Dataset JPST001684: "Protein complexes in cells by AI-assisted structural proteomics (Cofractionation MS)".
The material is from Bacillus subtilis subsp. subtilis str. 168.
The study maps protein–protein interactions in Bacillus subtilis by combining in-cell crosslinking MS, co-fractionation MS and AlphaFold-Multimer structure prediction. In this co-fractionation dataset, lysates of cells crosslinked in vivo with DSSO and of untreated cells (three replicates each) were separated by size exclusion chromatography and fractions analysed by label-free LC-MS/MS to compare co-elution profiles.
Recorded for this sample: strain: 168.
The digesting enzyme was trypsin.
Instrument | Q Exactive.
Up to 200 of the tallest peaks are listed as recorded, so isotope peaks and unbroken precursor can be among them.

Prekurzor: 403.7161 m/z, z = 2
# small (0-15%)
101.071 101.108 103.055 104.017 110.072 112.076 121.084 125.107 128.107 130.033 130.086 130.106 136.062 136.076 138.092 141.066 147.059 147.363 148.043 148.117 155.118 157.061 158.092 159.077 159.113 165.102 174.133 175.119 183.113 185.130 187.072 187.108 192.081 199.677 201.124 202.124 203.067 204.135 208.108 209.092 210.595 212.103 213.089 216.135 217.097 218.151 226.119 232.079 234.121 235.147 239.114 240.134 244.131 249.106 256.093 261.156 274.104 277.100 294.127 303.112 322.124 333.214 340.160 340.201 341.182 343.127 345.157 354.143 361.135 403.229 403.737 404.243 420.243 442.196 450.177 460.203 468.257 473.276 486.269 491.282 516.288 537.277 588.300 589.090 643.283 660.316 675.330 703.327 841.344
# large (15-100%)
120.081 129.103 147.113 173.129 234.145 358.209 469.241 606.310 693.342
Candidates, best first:
1. LSDASVSK | 99%
Modifications: none
Calculated monoisotopic mass: 805.4181 Da
Share of listed intensity explained: 43%
Bonds covered: 7 of 7
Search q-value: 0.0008
Species: Bacillus subtilis
Neutral mass: 805.418 Da
Residues the ladder does not order: none
Fragment ions:
* 147.11 = y1
* 234.15 = y2
* 333.21 = y3
* 420.24 = y4
* 491.28 = y5
* 606.31 = y6
* 693.34 = y7
* 201.12 = b2
* 660.32 = b7
* 129.10 = y1-H2O
* 130.09 = y1-NH3
* 216.14 = y2-H2O
* 473.28 = y5-H2O
* 588.30 = y6-H2O
* 675.33 = y7-H2O
* 183.11 = b2-H2O
* 173.13 = a2
* 256.09 = internal SDA-H2O
* 274.10 = internal SDA
* 361.14 = internal SDAS
* 101.11 = K immonium
* 130.11 = y1-H2O isotope
* 148.12 = y1 isotope
* 174.13 = a2 isotope
* 235.15 = y2 isotope